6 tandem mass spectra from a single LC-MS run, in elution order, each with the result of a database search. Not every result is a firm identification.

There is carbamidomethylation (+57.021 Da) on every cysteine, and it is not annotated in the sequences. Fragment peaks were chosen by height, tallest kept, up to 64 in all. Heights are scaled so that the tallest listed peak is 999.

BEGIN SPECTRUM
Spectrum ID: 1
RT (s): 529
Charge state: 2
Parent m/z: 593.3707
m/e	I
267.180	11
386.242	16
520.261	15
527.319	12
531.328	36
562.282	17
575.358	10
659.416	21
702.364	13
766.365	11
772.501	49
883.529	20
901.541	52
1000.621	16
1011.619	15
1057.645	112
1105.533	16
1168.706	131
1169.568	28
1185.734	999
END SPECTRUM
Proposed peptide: KGVELKDIKR [0.99]
Molecular formula: C52H96N16O15; Theoretical neutral mass: 1184.7241 Da; From protein: Complement component C9 (C9, P02748); Protein positions: 370-379; Protein's organism: Homo sapiens; Measured neutral mass: 1184.727 Da
Ion assignments:
b3-H2O: 267.180
b5: 527.319
y4: 531.328
y5: 659.416
y6: 772.501
b8: 883.529
y7: 901.541
y8: 1000.621
b9: 1011.619
y9: 1057.645
precursor: 1185.734

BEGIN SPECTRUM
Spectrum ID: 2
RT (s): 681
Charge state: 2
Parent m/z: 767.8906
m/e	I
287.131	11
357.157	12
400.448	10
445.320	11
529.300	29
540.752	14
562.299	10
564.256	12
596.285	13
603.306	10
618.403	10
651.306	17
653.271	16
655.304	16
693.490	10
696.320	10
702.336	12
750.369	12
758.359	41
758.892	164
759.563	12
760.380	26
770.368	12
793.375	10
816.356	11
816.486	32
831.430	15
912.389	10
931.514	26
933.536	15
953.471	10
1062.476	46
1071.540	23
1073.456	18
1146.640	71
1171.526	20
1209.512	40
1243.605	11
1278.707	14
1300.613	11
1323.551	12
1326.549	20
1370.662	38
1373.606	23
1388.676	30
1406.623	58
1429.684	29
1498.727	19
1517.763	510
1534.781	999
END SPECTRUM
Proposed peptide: QEMSKDLEEVKAK [0.90]
Molecular formula: C64H111N17O24S; Theoretical neutral mass: 1533.7709 Da; From protein: Apolipoprotein A-I (APOA1, P02647); Protein positions: 108-120; Protein's organism: Homo sapiens; Measured neutral mass: 1533.767 Da
Ion assignments:
y4: 445.320
precursor-H2O^2: 758.892
y7: 816.486
y8: 931.514
b9-NH3: 1073.456
y10: 1146.640
b10-H2O: 1171.526
b11-NH3: 1300.613
b12-H2O: 1370.662
b12: 1388.676
precursor: 1534.781

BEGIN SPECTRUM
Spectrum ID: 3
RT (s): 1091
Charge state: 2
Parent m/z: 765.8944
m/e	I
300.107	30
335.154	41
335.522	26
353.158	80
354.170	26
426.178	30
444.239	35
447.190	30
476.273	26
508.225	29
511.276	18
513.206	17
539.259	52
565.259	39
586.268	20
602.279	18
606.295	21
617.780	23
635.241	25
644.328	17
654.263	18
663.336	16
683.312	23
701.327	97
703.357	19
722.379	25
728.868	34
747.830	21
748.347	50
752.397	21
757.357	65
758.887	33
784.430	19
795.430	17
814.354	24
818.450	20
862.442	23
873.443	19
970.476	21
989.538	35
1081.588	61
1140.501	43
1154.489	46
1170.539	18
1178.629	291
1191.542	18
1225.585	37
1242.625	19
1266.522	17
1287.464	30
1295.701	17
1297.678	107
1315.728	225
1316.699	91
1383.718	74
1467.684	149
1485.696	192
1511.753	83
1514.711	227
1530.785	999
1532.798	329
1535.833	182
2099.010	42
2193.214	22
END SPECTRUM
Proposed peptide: SQHPYVLTEDTLK [0.90]
Molecular formula: C68H107N17O23; Theoretical neutral mass: 1529.7726 Da; From protein: Collagen alpha-3(VI) chain (COL6A3, P12111); Protein positions: 1919-1931; Protein's organism: Homo sapiens; Measured neutral mass: 1529.774 Da
Ion assignments:
b3: 353.158
y4: 476.273
y12^2: 722.379
y9: 1081.588
b10: 1170.539
y10: 1178.629
y11-H2O: 1297.678
precursor: 1530.785

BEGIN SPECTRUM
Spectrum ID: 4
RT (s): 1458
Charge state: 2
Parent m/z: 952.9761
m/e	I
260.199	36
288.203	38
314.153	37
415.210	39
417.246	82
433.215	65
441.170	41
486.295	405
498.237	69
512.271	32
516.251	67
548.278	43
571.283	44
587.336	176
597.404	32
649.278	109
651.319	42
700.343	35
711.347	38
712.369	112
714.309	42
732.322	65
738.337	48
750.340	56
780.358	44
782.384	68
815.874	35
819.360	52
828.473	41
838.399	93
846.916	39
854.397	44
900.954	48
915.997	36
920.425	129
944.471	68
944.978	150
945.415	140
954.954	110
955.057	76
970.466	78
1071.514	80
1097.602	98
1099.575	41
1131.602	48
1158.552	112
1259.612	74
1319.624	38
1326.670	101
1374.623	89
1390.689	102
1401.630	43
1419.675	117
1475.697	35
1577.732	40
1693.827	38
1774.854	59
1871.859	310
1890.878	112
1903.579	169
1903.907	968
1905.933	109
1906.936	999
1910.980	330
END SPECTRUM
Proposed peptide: VIGNMGQTM(ox)EQLTPELK [0.90]
Molecular formula: C80H137N21O28S2; Theoretical neutral mass: 1903.9383 Da; From protein: Apolipoprotein B-100 (APOB, P04114); Protein positions: 491-507; Protein's organism: Homo sapiens; Measured neutral mass: 1903.938 Da
Ion assignments:
y2: 260.199
y4: 486.295
b5-NH3: 498.237
y5: 587.336
b7: 700.343
y7: 828.473
y15-NH3^2: 838.399
y15^2: 846.916
precursor-NH3^2: 944.471
precursor-NH3^2 M+1: 944.978
y12: 1390.689
b13-H2O: 1401.630
b13: 1419.675

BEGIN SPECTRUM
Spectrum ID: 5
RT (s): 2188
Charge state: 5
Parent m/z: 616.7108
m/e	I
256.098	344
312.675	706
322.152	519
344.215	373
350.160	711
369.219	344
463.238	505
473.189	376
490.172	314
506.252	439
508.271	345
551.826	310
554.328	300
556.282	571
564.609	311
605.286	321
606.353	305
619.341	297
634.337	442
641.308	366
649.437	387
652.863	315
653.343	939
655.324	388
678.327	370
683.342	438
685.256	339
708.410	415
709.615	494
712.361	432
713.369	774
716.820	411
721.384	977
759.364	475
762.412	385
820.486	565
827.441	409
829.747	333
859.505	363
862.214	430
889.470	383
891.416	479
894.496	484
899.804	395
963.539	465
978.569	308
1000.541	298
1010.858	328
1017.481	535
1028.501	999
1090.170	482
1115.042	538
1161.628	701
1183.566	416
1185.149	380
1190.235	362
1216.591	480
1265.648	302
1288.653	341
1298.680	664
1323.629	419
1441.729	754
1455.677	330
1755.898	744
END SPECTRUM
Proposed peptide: VKWYLFGMGNEVDVHAAFFHGQALTNK [0.60]
Measured neutral mass: 3078.518 Da
Ion assignments:
y9^2: 508.271
y13-H2O^2: 712.361
y13^2: 721.384
b7: 894.496
y11-NH3: 1216.591
y13: 1441.729

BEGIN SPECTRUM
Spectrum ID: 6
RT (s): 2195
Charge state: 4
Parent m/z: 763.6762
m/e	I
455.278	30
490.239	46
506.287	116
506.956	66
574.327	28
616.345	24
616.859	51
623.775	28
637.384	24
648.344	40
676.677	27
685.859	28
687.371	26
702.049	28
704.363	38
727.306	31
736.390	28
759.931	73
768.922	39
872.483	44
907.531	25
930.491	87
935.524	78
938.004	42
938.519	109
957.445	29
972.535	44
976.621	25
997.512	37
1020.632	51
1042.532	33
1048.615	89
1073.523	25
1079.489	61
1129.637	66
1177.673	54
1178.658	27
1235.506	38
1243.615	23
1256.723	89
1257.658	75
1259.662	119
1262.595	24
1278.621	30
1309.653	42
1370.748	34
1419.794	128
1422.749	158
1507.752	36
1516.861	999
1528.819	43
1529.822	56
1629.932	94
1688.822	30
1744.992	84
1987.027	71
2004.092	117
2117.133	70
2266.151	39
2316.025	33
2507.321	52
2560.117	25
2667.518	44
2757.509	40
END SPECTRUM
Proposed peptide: AKVFKDVFLEMNIPYSVVRGEQIQLK [0.90]
Molecular formula: C141H227N35O38S; Theoretical neutral mass: 3050.6627 Da; From protein: Complement C5 (C5, P01031); Protein positions: 817-842; Protein's organism: Homo sapiens; Measured neutral mass: 3050.676 Da
Ion assignments:
y13^3: 506.287
y15^2: 872.483
b8: 935.524
y16^2: 938.004
b9: 1048.615
b10: 1177.673
y11: 1256.723
y12: 1419.794
b12: 1422.749
y13: 1516.861
y14: 1629.932
y17-NH3: 1987.027
y17: 2004.092
y18: 2117.133

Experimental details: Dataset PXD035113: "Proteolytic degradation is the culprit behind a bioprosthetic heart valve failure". The material is from Homo sapiens. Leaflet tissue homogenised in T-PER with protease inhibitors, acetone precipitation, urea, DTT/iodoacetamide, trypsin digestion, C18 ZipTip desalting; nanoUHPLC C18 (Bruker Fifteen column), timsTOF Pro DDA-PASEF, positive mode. Digestion enzyme: trypsin.